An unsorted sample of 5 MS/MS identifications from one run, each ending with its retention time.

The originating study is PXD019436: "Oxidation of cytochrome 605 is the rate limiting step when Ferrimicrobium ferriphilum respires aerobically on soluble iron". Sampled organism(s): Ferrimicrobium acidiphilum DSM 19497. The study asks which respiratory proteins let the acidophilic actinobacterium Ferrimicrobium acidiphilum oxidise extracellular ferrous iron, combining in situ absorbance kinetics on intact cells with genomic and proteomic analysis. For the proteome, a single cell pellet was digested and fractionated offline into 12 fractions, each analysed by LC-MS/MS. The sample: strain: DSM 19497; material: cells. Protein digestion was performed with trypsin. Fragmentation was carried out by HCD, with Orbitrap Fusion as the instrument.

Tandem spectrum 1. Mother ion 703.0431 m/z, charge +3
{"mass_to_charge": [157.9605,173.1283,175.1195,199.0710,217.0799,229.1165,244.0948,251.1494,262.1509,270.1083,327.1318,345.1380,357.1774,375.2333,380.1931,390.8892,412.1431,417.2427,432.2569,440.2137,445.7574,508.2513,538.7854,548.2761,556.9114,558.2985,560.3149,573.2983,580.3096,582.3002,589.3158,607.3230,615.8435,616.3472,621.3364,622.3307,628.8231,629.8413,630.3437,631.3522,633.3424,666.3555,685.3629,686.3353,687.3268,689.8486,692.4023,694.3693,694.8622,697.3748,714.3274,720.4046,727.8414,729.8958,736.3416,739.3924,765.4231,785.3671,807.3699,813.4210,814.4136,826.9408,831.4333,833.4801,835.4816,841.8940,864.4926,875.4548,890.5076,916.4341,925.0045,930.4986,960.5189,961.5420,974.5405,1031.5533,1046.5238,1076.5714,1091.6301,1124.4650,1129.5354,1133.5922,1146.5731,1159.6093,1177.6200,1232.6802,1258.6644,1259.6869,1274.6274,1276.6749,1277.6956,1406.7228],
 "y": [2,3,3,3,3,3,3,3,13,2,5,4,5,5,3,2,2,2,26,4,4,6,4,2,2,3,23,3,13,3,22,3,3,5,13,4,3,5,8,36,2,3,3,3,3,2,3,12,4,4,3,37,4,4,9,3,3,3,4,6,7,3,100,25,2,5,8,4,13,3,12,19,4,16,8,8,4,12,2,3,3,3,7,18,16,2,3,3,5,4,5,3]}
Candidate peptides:
- IHEQLVLGADTVEAAQGISR (confident)
Peak labels:
175.1195 → y(1)
199.0710 → internal DT-H2O
217.0799 → internal DT
229.1165 → internal VE
244.0948 → internal GAD
251.1494 → b(2)
262.1509 → y(2)
345.1380 → internal GADT
357.1774 → internal LGAD
375.2333 → y(3)
380.1931 → b(3)
417.2427 → b(7)++
432.2569 → y(4)
445.7574 → b(8)++
508.2513 → b(4)
538.7854 → b(10)++
560.3149 → y(5)
580.3096 → b(11)-H2O++
589.3158 → b(11)++
621.3364 → b(5)
628.8231 → y(13)-H2O++
629.8413 → b(12)-H2O++
630.3437 → b(12)-NH3++
631.3522 → y(6)
685.3629 → y(7)-NH3
694.3693 → y(14)++
694.8622 → b(13)-NH3++
697.3748 → prec-NH3+++
720.4046 → b(6)
813.4210 → y(8)-H2O
814.4136 → y(8)-NH3
831.4333 → y(8)
833.4801 → b(7)
890.5076 → b(8)
930.4986 → y(9)
961.5420 → b(9)
1031.5533 → y(10)
1076.5714 → b(10)
1129.5354 → y(11)-NH3
1146.5731 → y(11)
1159.6093 → b(11)-H2O
1177.6200 → b(11)
1258.6644 → b(12)-H2O
1274.6274 → y(13)
1276.6749 → b(12)
RT (min): 31.4

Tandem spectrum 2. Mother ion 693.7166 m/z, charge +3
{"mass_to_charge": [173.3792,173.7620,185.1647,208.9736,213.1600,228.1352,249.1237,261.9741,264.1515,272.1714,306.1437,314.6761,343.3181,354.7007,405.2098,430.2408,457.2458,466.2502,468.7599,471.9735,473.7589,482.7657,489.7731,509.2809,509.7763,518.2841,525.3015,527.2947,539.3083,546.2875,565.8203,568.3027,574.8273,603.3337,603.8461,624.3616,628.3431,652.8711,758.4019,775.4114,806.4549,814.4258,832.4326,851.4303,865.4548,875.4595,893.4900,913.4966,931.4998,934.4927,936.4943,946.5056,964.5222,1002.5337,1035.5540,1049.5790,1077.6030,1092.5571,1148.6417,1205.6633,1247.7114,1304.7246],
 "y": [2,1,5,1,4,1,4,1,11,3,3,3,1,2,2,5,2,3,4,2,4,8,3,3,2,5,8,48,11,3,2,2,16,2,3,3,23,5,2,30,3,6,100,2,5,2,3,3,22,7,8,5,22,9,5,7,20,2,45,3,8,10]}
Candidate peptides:
- VLSGIAHGASALAVGFTPSAPR (confident)
Peak labels:
185.1647 → a(2)
213.1600 → b(2)
228.1352 → internal AVG
249.1237 → internal FT
264.1515 → y(5)++
272.1714 → y(2)
306.1437 → internal GFT
314.6761 → y(6)++
430.2408 → y(4)
457.2458 → y(9)-H2O++
466.2502 → y(9)++
473.7589 → b(11)-H2O++
482.7657 → b(11)++
509.2809 → y(5)-H2O
527.2947 → y(5)
539.3083 → b(12)++
565.8203 → b(13)-H2O++
574.8273 → b(13)++
624.3616 → b(14)++
628.3431 → y(6)
652.8711 → b(15)++
775.4114 → y(7)
806.4549 → b(9)
814.4258 → y(8)-H2O
832.4326 → y(8)
893.4900 → b(10)
913.4966 → y(9)-H2O
931.4998 → y(9)
946.5056 → b(11)-H2O
964.5222 → b(11)
1002.5337 → y(10)
1077.6030 → b(12)
1148.6417 → b(13)
1247.7114 → b(14)
1304.7246 → b(15)
RT (min): 33.8

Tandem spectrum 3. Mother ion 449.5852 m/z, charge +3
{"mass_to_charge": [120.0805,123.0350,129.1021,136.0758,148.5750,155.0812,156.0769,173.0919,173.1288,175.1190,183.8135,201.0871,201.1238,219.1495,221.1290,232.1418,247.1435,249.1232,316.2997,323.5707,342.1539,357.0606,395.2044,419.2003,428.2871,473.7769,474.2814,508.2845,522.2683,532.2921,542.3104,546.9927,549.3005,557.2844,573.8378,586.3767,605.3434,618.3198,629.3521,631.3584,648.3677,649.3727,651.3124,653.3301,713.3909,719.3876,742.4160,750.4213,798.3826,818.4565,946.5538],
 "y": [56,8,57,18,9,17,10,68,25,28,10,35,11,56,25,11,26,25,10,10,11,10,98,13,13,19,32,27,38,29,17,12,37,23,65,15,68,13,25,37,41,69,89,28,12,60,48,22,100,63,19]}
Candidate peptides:
- AESLKVNPLYGR (confident)
Peak labels:
136.0758 → imm(Y)
173.0919 → a(2)
173.1288 → internal SL-CO
175.1190 → y(1)
201.0871 → b(2)
201.1238 → internal SL
232.1418 → y(2)
395.2044 → y(3)
428.2871 → internal SLKV
473.7769 → y(8)++
508.2845 → y(4)
549.3005 → b(10)-H2O++
573.8378 → y(10)++
605.3434 → y(5)
629.3521 → y(11)-H2O++
719.3876 → y(6)
742.4160 → b(7)
818.4565 → y(7)
946.5538 → y(8)
RT (min): 25.3

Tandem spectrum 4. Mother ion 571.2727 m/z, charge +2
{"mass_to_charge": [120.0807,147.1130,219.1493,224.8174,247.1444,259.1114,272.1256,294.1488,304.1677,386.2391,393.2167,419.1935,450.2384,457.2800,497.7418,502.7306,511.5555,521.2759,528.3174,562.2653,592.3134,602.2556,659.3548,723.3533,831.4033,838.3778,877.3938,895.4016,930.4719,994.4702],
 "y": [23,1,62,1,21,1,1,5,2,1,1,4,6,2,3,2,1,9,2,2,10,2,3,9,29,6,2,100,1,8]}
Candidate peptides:
- FVGDMAAGVM(ox)K (confident)
Peak labels:
120.0807 → imm(F)
147.1130 → y(1)
219.1493 → a(2)
247.1444 → b(2)
272.1256 → internal VGD
294.1488 → y(2)
304.1677 → b(3)
386.2391 → y(4)-CH4SO
393.2167 → y(3)
419.1935 → b(4)
450.2384 → y(4)
457.2800 → y(5)-CH4SO
497.7418 → y(10)++
521.2759 → y(5)
528.3174 → y(6)-CH4SO
562.2653 → prec-H2O++
592.3134 → y(6)
659.3548 → y(7)-CH4SO
723.3533 → y(7)
831.4033 → y(9)-CH4SO
838.3778 → y(8)
877.3938 → y(9)-H2O
895.4016 → y(9)
930.4719 → y(10)-CH4SO
994.4702 → y(10)
RT (min): 25.0

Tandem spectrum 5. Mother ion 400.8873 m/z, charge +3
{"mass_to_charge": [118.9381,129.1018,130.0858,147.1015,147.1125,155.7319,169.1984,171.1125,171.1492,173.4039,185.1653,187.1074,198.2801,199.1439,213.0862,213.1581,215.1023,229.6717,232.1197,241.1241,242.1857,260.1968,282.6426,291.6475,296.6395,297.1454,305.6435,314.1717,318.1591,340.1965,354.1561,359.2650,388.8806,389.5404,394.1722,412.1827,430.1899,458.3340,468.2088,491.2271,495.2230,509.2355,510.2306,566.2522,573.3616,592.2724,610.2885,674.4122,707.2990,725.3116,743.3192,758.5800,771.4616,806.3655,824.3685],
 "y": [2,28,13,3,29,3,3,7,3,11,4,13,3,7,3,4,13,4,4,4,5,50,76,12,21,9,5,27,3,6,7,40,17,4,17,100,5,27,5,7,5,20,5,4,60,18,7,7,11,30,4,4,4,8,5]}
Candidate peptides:
- EGKDPTDVVLK (confident)
Peak labels:
129.1018 → y(1)-H2O
130.0858 → y(1)-NH3
147.1125 → y(1)
171.1492 → internal VV-CO
185.1653 → internal VL-CO
187.1074 → internal DV-CO
199.1439 → internal VV
213.0862 → internal DP
213.1581 → internal VL
215.1023 → internal DV
229.6717 → y(4)++
242.1857 → y(2)-H2O
260.1968 → y(2)
305.6435 → b(6)-H2O++
314.1717 → internal DVV
359.2650 → y(3)
412.1827 → b(4)-H2O
430.1899 → b(4)
458.3340 → y(4)
509.2355 → b(5)-H2O
573.3616 → y(5)
610.2885 → b(6)-H2O
674.4122 → y(6)
725.3116 → b(7)-H2O
743.3192 → b(7)
771.4616 → y(7)
824.3685 → b(8)-H2O
RT (min): 23.1